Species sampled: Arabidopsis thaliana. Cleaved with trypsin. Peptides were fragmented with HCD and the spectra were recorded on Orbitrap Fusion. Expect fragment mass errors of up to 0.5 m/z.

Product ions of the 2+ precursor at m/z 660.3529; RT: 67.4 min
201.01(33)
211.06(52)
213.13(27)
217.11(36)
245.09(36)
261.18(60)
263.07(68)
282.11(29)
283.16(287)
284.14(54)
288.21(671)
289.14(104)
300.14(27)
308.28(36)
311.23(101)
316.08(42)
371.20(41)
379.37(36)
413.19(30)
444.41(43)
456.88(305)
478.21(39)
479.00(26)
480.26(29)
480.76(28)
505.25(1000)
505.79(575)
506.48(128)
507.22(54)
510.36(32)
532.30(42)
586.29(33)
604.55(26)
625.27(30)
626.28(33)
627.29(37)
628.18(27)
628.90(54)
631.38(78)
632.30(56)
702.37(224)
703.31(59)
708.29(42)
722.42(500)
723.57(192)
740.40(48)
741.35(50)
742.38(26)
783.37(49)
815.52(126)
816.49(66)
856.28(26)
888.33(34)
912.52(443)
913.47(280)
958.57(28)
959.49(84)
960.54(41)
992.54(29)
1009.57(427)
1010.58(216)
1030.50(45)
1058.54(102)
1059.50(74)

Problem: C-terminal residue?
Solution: It is arginine (R).

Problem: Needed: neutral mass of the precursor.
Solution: 1318.691 Da, which is the difference m/z − 1.00728 multiplied by 2.

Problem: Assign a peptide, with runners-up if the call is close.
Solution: YFPPLAVEDLR
Est. probability: 99%

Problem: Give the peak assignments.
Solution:
- a2, 283.16
- y2, 288.21
- b2, 311.23
- y8^2, 456.88
- b4, 505.25
- y9^2, 505.79
- y4, 532.30
- y5, 631.38
- y6, 702.37
- y6 isotope, 703.31
- y7, 815.52
- y7 isotope, 816.49
- y8, 912.52
- y8 isotope, 913.47
- y9-17, 992.54
- y9, 1009.57
- y9 isotope, 1010.58

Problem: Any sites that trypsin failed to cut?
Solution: No missed cleavages.

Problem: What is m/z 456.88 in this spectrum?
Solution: m/z 456.88 is identified as y8^2, representing the last 8 residues (PLAVEDLR), charge 2+.